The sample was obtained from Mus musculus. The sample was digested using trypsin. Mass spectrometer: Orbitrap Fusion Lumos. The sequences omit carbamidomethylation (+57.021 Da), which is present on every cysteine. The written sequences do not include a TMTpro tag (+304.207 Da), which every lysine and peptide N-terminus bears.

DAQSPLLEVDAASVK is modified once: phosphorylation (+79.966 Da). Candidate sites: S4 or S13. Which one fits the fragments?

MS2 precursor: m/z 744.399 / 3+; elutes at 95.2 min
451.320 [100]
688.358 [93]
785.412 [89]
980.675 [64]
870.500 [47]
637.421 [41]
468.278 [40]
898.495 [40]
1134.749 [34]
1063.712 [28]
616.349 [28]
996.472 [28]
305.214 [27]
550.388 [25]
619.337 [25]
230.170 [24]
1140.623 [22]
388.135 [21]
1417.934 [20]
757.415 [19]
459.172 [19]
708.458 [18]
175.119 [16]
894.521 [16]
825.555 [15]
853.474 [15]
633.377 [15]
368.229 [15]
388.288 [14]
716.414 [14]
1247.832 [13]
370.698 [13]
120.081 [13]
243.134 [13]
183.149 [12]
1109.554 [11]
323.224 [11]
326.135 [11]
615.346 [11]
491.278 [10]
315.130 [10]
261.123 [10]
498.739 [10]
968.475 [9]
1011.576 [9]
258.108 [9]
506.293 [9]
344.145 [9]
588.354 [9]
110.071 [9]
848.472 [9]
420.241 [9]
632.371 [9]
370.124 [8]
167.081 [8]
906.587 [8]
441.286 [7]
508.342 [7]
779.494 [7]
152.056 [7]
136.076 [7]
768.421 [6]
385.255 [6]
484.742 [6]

The observation of y3 at 637.421, y4 at 708.458 and b6 at 996.472 is consistent with S4 and inconsistent with S13. Site: S4. Peptide: DAQS[Phospho]PLLEVDAASVK.

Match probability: 99%
Matched peaks:
LE internal: 243.13
DAA internal: 258.11
cleaved tag: 305.21
EVD-H2O internal: 326.14
EVD internal: 344.15
b1: 420.24
y1: 451.32
b2: 491.28
y2: 550.39
b3: 619.34
y3: 637.42
b4-H3PO4: 688.36
y4: 708.46
y5: 779.49
b5-H3PO4: 785.41
y6: 894.52
b6-H3PO4: 898.50
a6: 968.48
b6: 996.47
b7-H3PO4: 1011.58
b7: 1109.55
b8-H3PO4: 1140.62